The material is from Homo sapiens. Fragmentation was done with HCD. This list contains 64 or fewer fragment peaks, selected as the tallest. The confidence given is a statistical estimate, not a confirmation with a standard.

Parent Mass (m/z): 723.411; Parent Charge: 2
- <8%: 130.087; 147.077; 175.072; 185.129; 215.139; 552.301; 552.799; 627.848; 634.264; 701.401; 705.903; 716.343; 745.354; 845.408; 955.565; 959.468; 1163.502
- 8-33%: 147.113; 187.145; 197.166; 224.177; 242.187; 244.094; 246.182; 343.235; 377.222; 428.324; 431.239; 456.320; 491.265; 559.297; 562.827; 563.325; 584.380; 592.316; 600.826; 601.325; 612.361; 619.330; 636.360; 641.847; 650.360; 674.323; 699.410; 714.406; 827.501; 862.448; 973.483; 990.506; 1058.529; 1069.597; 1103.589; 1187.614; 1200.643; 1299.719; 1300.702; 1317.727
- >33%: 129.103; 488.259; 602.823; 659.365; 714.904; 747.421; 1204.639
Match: KITLQDKQNMVK (prob. 0.99)
Formula: C62H112N18O19S; Monoisotopic mass: 1444.8072 Da; Intensity explained: 77%; From protein: Sorting nexin-9 (SNX9, Q9Y5X1); Position in protein: 528-539; Taxon: Homo sapiens; Observed mass: 1444.807 Da
Fragment ions:
m/z 147.113: y1
m/z 246.182: y2
m/z 377.222: y3
m/z 491.265: y4
m/z 619.330: y5
m/z 747.421: y6
m/z 862.448: y7
m/z 990.506: y8
m/z 1103.589: y9
m/z 552.301: y9++
m/z 1204.639: y10
m/z 602.823: y10++
m/z 1317.727: y11
m/z 659.365: y11++
m/z 242.187: b2
m/z 343.235: b3
m/z 456.320: b4
m/z 584.380: b5
m/z 699.410: b6
m/z 827.501: b7
m/z 955.565: b8
m/z 1069.597: b9
m/z 1200.643: b10
m/z 600.826: b10++
m/z 1299.719: b11
m/z 650.360: b11++
m/z 129.103: y1-H2O
m/z 130.087: y1-NH3
m/z 973.483: y8-NH3
m/z 1187.614: y10-NH3
m/z 1300.702: y11-NH3
m/z 224.177: b2-H2O
m/z 592.316: b10-NH3++
m/z 641.847: b11-NH3++
m/z 428.324: a4
m/z 714.406: parent-H2O++
m/z 714.904: parent-NH3++
m/z 187.145: int(IT-CO)
m/z 215.139: int(IT)
m/z 244.094: int(QD)
m/z 552.799: y9++ 13C
m/z 601.325: b10++ 13C